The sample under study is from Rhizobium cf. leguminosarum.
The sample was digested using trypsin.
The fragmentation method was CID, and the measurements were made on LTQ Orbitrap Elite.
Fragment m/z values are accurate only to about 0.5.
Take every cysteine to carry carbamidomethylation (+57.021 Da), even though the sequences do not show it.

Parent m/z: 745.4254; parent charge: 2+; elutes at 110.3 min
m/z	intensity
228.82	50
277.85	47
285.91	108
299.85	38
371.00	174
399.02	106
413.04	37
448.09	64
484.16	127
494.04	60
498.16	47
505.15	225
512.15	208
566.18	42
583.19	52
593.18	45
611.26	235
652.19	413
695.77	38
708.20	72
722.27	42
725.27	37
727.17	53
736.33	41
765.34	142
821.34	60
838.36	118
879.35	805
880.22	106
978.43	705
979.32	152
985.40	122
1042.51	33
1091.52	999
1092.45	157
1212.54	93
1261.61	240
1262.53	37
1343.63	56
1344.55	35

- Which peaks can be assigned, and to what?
  448.09: y4
505.15: y5
652.19: y6
765.34: y7
879.35: y8
978.43: y9
1091.52: y10
1261.61: y12
695.77: y13++
285.91: b3
399.02: b4
512.15: b5
611.26: b6
725.27: b7
838.36: b8
985.40: b9
1042.51: b10
1212.54: b12
1343.63: b13
494.04: b5-H2O
593.18: b6-H2O
708.20: b7-NH3
821.34: b8-NH3
371.00: a4
484.16: a5
583.19: a6
736.33: prec-H2O++
880.22: y8 iso1
979.32: y9 iso1
1092.45: y10 iso1
1262.53: y12 iso1
1344.55: b13 iso1

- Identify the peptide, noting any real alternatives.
  VEGILVNIFGGIMK - 0.99

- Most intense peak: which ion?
  m/z 1091.52 is due to y10, that is, the last 10 residues (LVNIFGGIMK), charge 1+.

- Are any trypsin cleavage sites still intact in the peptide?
  The peptide contains none.

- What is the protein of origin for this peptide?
  Succinate--CoA ligase [ADP-forming] subunit beta (sucC, B5ZSR9, Rhizobium leguminosarum), residues 321 to 334; it is shared, with other genes numbering 1.